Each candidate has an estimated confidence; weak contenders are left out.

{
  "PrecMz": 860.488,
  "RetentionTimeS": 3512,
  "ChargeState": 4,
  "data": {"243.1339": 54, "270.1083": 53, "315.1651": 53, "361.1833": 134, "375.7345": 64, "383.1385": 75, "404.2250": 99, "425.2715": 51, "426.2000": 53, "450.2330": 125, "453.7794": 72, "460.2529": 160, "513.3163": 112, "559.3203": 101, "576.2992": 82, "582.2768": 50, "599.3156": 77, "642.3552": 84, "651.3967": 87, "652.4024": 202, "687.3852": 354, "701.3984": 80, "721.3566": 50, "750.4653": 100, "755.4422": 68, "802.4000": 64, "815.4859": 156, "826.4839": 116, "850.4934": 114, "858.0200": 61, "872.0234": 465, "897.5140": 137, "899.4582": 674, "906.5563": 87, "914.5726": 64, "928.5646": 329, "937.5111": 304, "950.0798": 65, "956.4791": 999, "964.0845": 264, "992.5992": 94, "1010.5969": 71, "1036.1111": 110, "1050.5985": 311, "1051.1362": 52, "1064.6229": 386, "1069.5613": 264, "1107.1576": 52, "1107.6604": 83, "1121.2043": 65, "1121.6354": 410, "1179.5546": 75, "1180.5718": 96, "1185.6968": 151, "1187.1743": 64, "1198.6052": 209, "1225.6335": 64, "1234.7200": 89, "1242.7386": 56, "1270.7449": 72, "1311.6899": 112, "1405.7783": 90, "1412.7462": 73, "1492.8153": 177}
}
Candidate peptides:
#1 RVPAGAVVVGIGARPATGLLAGSGIELGPDGAVVADR (0.99)
Calculated monoisotopic mass: 3437.9107 Da | Backbone bonds with an ion: 22 of 36 | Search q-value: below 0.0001 | Observed mass: 3437.923 Da | Residues the ladder does not order: R1-V7, I11-R14, P15-G18, G31-A32, D36-R37
Annotation: 243.1339 int(IE), 270.1083 int(GPD), 315.1651 int(GSGI), 361.1833 y3, 375.7345 b8²⁺, 425.2715 b9²⁺, 450.2330 y9²⁺, 453.7794 b10²⁺, 460.2529 y4, 559.3203 y5, 651.3967 b7, 652.4024 b14²⁺, 687.3852 y7, 750.4653 b8, 802.4000 y8, 815.4859 b18²⁺, 872.0234 b19²⁺, 899.4582 y9, 906.5563 b10, 928.5646 b20²⁺, 956.4791 y10, 964.0845 b21²⁺, 992.5992 b22²⁺, 1036.1111 b23²⁺, 1050.5985 b35³⁺, 1064.6229 b24²⁺, 1069.5613 y11, 1198.6052 y12, 1270.7449 b28²⁺, 1311.6899 y13

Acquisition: The sample derives from Streptomyces peucetius subsp. caesius. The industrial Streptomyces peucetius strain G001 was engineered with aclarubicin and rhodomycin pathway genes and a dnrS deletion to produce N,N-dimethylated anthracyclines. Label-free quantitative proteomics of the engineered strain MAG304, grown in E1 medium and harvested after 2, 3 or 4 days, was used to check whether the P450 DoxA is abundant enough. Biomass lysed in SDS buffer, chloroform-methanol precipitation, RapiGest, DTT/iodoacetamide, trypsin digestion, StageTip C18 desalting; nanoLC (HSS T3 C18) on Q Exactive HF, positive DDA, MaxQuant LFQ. The proteins underwent trypsin digestion. Note that the data were acquired on Q Exactive HF with HCD fragmentation.